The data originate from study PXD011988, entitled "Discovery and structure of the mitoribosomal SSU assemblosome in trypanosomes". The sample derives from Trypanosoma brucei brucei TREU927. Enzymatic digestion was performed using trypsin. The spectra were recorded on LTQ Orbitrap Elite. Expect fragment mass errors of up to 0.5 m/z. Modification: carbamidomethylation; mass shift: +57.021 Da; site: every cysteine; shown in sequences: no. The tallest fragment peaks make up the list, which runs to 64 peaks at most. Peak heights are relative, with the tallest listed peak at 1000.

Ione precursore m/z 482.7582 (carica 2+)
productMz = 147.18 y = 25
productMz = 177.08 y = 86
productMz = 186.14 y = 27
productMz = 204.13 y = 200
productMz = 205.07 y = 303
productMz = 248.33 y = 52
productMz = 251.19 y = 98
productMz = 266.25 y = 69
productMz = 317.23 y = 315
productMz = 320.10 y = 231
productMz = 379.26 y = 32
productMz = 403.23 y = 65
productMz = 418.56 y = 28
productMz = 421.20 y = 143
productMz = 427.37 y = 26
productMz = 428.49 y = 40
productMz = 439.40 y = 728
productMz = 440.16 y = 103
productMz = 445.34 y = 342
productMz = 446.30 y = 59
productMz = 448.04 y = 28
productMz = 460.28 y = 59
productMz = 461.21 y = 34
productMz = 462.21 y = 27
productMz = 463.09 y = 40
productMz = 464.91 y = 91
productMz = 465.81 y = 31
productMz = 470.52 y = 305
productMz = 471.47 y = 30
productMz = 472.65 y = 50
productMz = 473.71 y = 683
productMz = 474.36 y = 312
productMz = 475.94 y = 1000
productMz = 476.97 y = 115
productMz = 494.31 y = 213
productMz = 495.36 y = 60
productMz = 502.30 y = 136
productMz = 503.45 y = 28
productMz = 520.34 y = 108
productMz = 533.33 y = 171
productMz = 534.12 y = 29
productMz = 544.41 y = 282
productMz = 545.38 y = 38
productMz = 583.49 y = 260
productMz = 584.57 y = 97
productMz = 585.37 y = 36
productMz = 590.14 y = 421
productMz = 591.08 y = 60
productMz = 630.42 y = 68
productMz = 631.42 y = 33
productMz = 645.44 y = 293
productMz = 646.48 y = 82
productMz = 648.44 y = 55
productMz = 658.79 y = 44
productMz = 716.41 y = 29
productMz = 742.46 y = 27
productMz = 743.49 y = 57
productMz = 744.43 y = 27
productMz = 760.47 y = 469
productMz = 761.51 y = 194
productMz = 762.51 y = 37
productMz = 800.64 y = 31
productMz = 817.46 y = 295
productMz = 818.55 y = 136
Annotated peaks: 147.18 is y1, 177.08 is a2, 186.14 is y2-H2O, 204.13 is y2, 205.07 is b2, 317.23 is y3, 320.10 is b3, 403.23 is b4-H2O, 421.20 is b4, 445.34 is y4, 446.30 is y4 M+1, 473.71 is p-H2O²⁺, 502.30 is b5-H2O, 503.45 is b5-H2O M+1, 520.34 is b5, 544.41 is y5, 545.38 is y5 M+1, 630.42 is b6-H2O, 645.44 is y6, 646.48 is y6 M+1, 648.44 is b6, 742.46 is y7-H2O, 760.47 is y7, 817.46 is y8, 818.55 is y8 M+1
Shortlist:
#1 FGDTVQLGK [high]
Modified residues: none
Formula: C43H69N11O14
Mass error: -0.7 ppm
Matched intensity: 47%
Bond coverage: 8 of 8
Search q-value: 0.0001
Protein: Uncharacterized protein (Tb04.1D20.370, Q57Y20)
Protein positions: 345-353
Protein's organism: Trypanosoma brucei
Observed mass: 963.502 Da